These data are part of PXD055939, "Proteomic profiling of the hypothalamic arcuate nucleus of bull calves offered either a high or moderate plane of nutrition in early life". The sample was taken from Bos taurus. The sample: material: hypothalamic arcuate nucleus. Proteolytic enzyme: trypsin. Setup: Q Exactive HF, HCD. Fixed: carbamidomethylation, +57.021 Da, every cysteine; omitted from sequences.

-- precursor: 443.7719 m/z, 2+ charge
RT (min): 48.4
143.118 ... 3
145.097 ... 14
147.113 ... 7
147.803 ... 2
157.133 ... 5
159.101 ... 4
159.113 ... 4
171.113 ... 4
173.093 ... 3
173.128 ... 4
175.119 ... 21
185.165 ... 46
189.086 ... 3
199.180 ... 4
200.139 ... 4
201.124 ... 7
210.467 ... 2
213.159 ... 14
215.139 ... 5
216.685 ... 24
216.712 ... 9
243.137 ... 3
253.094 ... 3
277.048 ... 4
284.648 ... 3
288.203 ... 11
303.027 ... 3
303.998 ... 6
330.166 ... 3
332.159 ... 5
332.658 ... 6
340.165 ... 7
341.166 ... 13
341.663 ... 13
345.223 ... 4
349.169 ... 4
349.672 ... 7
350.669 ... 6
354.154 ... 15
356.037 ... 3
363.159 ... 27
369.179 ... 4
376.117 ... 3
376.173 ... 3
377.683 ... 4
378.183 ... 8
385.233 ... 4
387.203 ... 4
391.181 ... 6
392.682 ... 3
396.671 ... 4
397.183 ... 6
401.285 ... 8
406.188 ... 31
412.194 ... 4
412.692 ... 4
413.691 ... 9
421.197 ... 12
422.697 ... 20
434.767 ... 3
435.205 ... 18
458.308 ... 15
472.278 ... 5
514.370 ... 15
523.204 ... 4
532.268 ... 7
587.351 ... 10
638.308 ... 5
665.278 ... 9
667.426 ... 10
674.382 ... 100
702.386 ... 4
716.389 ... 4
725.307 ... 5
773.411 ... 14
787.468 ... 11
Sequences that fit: {"VLSELAVR": "99%"}
Mods: none
Formula: C39H71N11O12
Matched intensity: 32%
Bonds covered: 6 of 7
Organism: Bos taurus
Neutral mass: 885.529 Da
What each peak is:
y1	175.119
a2	185.165
b2	213.159
int(LSE)	330.166
y3	345.223
y7-H2O 2+	385.233
precursor-H2O 2+	434.767
y4	458.308
y5	587.351
y6	674.382
y7	787.468